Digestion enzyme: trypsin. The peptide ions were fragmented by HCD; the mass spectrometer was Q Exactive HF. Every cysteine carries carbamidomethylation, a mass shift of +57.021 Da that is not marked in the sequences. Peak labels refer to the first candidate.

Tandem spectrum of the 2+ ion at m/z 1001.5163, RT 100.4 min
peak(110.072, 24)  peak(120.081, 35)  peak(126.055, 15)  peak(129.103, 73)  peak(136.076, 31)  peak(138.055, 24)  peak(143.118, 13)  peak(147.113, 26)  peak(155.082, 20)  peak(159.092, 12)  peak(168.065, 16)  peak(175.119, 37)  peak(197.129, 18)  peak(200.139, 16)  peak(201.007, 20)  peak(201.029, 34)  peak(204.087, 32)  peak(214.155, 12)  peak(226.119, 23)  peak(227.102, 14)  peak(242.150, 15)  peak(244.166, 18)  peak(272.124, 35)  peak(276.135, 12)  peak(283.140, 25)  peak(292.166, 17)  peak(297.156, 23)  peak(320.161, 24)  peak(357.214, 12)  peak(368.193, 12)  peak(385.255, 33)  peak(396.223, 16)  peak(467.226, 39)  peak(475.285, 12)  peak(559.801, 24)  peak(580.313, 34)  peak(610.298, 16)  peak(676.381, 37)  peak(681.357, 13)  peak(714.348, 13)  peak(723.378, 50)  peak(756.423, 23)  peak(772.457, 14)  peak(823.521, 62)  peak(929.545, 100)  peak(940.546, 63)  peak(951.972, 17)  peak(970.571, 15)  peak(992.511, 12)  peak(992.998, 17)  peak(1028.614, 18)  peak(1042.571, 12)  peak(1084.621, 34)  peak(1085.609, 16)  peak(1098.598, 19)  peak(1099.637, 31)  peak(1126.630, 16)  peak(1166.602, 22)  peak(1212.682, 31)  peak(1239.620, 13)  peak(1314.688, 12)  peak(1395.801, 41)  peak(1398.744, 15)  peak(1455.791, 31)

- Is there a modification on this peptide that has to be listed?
  Negative.

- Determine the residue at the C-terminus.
  Arginine, written R.

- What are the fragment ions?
  - 175.12: y(1)
- 385.26: y(3)
- 823.52: y(7)
- 970.57: y(8)
- 1084.62: y(9)
- 1212.68: y(10)
- 1398.74: y(11)
- 1455.79: y(12)
- 272.12: b(3)
- 992.51: parent-H2O²⁺
- 993.00: parent-NH3²⁺
- 120.08: imm. F
- 159.09: imm. W

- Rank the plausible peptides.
    GDVFQGWQNFPVNKPLR (confident, 99%)